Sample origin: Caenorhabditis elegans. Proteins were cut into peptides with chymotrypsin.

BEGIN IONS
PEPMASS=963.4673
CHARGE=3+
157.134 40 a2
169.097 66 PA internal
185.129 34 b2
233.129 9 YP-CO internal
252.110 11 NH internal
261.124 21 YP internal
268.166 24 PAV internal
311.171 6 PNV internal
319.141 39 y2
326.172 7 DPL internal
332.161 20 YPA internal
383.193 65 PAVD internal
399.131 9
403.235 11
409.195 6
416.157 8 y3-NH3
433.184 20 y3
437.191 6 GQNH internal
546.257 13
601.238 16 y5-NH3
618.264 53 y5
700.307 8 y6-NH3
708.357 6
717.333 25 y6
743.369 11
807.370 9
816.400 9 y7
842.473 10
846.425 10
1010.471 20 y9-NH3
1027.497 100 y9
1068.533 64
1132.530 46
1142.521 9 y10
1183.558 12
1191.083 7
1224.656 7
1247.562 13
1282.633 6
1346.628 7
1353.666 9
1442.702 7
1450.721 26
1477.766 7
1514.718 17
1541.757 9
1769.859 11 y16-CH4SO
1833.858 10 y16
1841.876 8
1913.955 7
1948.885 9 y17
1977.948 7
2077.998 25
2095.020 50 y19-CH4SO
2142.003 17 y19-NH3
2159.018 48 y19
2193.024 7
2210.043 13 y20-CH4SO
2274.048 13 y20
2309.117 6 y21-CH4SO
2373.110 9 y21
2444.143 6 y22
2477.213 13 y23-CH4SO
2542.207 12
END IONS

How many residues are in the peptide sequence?
The peptide has 26 residues.

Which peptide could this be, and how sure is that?
AIYPAVDPLDSTSRIM(+15.99)DPNVVGQNHY [firm]